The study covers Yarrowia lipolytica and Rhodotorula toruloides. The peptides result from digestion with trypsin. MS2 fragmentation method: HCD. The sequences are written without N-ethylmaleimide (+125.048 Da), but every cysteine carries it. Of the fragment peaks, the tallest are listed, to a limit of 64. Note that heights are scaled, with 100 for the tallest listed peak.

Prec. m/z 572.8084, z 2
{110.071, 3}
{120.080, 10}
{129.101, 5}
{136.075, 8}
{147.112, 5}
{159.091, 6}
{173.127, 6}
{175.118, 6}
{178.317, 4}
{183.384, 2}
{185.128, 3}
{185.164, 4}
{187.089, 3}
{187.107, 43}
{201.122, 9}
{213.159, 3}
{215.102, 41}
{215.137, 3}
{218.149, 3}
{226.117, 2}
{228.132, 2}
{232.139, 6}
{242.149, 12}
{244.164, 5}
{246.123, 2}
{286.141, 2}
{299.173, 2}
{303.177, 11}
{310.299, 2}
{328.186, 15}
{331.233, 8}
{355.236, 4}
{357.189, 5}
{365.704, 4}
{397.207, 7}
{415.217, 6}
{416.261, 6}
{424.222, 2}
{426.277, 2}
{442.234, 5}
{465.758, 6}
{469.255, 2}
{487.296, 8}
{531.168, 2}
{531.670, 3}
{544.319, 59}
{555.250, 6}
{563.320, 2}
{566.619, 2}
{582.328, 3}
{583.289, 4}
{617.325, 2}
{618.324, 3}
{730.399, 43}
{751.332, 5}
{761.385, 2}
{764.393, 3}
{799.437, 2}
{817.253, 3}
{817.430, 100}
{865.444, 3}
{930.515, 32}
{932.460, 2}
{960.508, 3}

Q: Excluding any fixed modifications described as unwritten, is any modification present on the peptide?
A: No, there is none to report.

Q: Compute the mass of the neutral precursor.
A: By the relation M = (m/z − 1.00728) × 2, M is 1143.602 Da.

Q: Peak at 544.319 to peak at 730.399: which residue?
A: Spacing 186.080 -> tryptophan (W), residue mass 186.079.

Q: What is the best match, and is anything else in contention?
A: DVISWGAIGAR
Confidence: very high

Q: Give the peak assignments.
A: y1 +R (175.118) | y3 +GA (303.177) | y4 +I (416.261) | y5 +A (487.296) | y6 +G (544.319) | y7 +W (730.399) | y7^2 (365.704) | y8 +S (817.430) | y9 +I (930.515) | y9^2 (465.758) | b2 +DV (215.102) | b3 +I (328.186) | b4 +S (415.217) | y7-NH3^2 (357.189) | b4-H2O (397.207) | b5-H2O (583.289) | a2 (187.107) | int(IS-CO) (173.127) | int(AI) (185.128) | int(VI-CO) (185.164) | int(IS) (201.122) | int(VI) (213.159) | int(GAI) (242.149) | int(GAIG) (299.173) | imm. W (159.091)

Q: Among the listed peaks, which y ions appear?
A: y1, y3, y4, y5, y6, y7, y8 and y9.

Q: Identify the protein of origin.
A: Phospho-2-dehydro-3-deoxyheptonate aldolase (Rt10032_c15g5458, A0A511KM66, Rhodotorula toruloides), residues 188 to 198 (other genes whose proteins hold it: 2).